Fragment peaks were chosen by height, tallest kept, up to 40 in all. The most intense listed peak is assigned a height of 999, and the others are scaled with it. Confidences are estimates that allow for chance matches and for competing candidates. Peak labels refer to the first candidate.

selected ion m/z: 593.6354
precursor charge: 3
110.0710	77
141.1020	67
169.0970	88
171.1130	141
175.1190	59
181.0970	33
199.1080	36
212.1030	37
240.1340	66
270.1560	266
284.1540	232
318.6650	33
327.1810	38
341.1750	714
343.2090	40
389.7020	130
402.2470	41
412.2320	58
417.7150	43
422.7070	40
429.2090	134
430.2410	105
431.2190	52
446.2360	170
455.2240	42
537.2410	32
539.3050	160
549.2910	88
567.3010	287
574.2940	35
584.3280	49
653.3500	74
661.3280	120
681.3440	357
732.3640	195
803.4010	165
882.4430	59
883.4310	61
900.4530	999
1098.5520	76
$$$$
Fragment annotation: 175.1190: y1, 446.2360: y4, 574.2940: y5, 661.3280: y6, 732.3640: y7, 803.4010: y8, 900.4530: y9, 1098.5520: y11, 343.2090: b2, 430.2410: b3, 567.3010: b4, 284.1540: b4 2+, 681.3440: b5, 341.1750: b5 2+, 389.7020: b6 2+, 429.2090: y4-NH3, 882.4430: y9-H2O, 883.4310: y9-NH3, 412.2320: b3-H2O, 549.2910: b4-H2O, 431.2190: b7-H2O 2+, 402.2470: a3, 539.3050: a4, 653.3500: a5, 141.1020: internal PA-CO, 169.0970: internal PA, 171.1130: internal PT-CO, 181.0970: internal PT-H2O, 199.1080: internal PT, 212.1030: internal NP, 240.1340: internal PAA, 455.2240: internal PAASQ, 110.0710: H immonium
Putative IDs:
- [iTRAQ4plex]-PTSHNPTPAASQPSSR | 0.99
Theoretical neutral mass: 1777.8829 Da | Bond coverage: 12 of 15 | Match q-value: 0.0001 | Observed mass: 1777.884 Da | Stretches of unproven order: P1-T2, P13-S15

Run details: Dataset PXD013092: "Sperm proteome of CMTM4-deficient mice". The sample comes from Mus musculus. Recorded for this sample: material: sperm; itraq mix: Cmtm4 knockout and wild type. Enzyme: trypsin. The data come from Q Exactive.